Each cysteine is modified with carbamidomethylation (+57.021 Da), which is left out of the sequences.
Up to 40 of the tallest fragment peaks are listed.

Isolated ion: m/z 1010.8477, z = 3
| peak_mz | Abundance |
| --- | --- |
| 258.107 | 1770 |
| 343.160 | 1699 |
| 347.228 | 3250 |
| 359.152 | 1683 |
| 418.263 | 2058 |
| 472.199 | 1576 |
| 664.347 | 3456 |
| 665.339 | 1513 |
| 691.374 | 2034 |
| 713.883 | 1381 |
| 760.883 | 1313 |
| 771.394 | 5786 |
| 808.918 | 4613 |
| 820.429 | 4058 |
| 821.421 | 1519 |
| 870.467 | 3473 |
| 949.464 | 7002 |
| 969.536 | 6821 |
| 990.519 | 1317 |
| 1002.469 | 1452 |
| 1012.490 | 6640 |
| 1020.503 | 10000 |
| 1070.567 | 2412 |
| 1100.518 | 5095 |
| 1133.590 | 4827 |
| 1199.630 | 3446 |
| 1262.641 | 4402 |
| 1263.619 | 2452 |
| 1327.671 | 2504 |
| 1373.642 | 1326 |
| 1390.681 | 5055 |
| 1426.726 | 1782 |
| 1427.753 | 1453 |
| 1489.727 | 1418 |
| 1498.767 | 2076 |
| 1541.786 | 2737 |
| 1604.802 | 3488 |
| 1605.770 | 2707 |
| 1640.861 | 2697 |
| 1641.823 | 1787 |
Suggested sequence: IESGRVEVVTEQVDVQELAEECLATVK
Chance of being right: 0.99
Competing matches: -
PTMs: only the fixed ones | Elemental formula: C128H216N34O48S | Calculated monoisotopic mass: 3029.5227 Da | Explained intensity: 70% | Protein: histidine kinase (MXAN_0733, Q1DEC4) | Organism: Myxococcus xanthus | Measured neutral mass: 3029.521 Da | Order taken from the database: I1-E7, C22-L23, T25-K27
Matched peaks:
258.107  internal-EQ
343.160  internal-QVD
347.228  y3
418.263  y4
664.347  b12^2
691.374  y6
713.883  b13^2
771.394  b7
820.429  y7
870.467  b8
949.464  y8
969.536  b9
1020.503  y9
1070.567  b10
1133.590  y10
1199.630  b11
1262.641  y11
1327.671  b12
1373.642  y12-NH3
1390.681  y12
1426.726  b13
1489.727  y13
1541.786  b14
1604.802  y14
1640.861  b15

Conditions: Material from Myxococcus xanthus DK 1622 was analysed. Sample conditions: strain: DK1622 background; material: cells. The protease here was trypsin. How were the spectra acquired? On Orbitrap Exploris 480, using HCD.